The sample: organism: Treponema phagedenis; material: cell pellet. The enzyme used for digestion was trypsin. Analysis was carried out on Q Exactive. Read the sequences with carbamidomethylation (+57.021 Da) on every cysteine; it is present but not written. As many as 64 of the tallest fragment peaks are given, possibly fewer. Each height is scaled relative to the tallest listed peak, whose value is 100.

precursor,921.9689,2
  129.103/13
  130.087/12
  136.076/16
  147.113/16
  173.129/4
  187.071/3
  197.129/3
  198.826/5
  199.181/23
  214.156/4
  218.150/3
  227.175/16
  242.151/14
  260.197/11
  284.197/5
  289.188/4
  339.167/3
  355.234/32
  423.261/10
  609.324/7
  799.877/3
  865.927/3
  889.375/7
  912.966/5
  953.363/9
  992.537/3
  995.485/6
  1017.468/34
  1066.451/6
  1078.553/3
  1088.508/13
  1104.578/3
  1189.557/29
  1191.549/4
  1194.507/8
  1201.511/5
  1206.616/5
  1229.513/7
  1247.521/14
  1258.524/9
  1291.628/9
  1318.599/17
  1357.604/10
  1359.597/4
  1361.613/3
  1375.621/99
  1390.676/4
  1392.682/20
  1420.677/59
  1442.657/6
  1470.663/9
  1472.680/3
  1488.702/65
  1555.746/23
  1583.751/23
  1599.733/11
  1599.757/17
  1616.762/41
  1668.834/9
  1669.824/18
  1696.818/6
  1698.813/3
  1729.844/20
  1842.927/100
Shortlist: no confident match
Precursor neutral mass: 1841.923 Da